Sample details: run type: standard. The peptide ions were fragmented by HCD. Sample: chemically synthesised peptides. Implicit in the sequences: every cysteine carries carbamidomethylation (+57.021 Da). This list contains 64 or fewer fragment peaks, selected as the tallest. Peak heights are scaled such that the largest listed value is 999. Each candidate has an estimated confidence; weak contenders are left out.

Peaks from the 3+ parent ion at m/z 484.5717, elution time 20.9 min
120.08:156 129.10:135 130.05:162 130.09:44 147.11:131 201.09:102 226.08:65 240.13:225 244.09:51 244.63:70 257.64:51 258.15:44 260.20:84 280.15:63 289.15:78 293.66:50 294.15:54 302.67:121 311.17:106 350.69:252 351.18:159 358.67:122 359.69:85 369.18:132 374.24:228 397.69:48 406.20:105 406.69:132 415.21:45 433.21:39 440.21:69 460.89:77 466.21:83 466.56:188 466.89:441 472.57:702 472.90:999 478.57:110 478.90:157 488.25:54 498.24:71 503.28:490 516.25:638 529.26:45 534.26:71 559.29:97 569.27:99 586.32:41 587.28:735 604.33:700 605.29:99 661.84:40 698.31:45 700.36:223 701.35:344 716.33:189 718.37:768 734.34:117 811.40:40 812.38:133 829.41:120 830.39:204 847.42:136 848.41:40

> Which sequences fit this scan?
  EKEFAENTENLK	0.99

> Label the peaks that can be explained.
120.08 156 imm(F)
129.10 135 y1-H2O
130.05 162 unknown
130.09 44 y1-NH3
147.11 131 y1
201.09 102 internal AE
226.08 65 internal EN-H2O
240.13 225 b2-H2O
244.09 51 internal EN
244.63 70 unknown
257.64 51 unknown
258.15 44 b2
260.20 84 y2
280.15 63 unknown
289.15 78 unknown
293.66 50 y5-H2O 2+
294.15 54 b5-H2O 2+
302.67 121 y5 2+
311.17 106 unknown
350.69 252 y6-H2O 2+
351.18 159 y6-NH3 2+
358.67 122 b6-H2O 2+
359.69 85 y6 2+
369.18 132 b3-H2O
374.24 228 y3
397.69 48 unknown
406.20 105 unknown
406.69 132 unknown
415.21 45 y7-H2O 2+
433.21 39 unknown
440.21 69 unknown
460.89 77 unknown
466.21 83 b8-H2O 2+
466.56 188 unknown
466.89 441 unknown
472.57 702 unknown
472.90 999 unknown
478.57 110 parent-H2O 3+
478.90 157 parent-NH3 3+
488.25 54 unknown
498.24 71 unknown
503.28 490 y4
516.25 638 b4-H2O
529.26 45 unknown
534.26 71 b4
559.29 97 unknown
569.27 99 unknown
586.32 41 y5-H2O
587.28 735 b5-H2O
604.33 700 y5
605.29 99 b5
661.84 40 y11 2+
698.31 45 unknown
700.36 223 y6-H2O
701.35 344 y6-NH3
716.33 189 b6-H2O
718.37 768 y6
734.34 117 b6
811.40 40 unknown
812.38 133 unknown
829.41 120 y7-H2O
830.39 204 y7-NH3
847.42 136 y7
848.41 40 unknown

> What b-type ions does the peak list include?
b2, b4, b5 and b6.

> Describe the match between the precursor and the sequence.
We calculate m/z 484.5719, so the error is -0.5 ppm.

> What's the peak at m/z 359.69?
m/z 359.69 represents y6 2+, namely the last 6 residues (NTENLK), charge 2+.

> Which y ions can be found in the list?
y1, y2, y3, y4, y5, y6, y7 and y11.